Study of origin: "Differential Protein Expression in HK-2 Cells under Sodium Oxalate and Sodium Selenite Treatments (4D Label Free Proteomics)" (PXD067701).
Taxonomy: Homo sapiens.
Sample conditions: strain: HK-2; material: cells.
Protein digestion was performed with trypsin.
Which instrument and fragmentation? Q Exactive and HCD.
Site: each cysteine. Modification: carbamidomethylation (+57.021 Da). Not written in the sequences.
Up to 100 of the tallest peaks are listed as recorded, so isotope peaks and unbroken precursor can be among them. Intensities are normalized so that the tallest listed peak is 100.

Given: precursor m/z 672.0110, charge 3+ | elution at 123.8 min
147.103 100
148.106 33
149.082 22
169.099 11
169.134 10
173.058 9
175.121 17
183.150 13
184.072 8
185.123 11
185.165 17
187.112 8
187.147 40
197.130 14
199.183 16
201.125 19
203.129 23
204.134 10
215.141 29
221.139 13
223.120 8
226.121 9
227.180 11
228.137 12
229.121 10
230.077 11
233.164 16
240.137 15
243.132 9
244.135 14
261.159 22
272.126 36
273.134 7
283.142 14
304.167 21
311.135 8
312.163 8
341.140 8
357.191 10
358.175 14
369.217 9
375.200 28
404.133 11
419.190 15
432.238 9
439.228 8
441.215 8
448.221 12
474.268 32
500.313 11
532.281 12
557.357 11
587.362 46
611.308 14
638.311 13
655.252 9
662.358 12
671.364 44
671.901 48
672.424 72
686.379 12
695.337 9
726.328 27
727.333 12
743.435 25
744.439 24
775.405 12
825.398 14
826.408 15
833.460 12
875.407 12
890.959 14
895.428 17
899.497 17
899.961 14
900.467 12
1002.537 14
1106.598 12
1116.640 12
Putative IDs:
  DGVFLYFEDNAGVIVNNK | confident
Mods: none; Error: +13.3 ppm; Share of listed intensity explained: 24%; Backbone bonds with an ion: 10 of 17; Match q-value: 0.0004; Source protein: Large ribosomal subunit protein uL14 (RPL23, P62829); Residues: 92-109; Organism: Homo sapiens
Peak assignments: b2 at 173.058 | internal AGV at 228.137 | y4-NH3++ at 229.121 | a3 at 244.135 | y2 at 261.159 | b3 at 272.126 | internal GVF at 304.167 | y3-H2O at 357.191 | y3-NH3 at 358.175 | y3 at 375.200 | b4 at 419.190 | y4 at 474.268 | b5 at 532.281 | y5 at 587.362 | b6 at 695.337 | y7 at 743.435 | y7 isotope at 744.439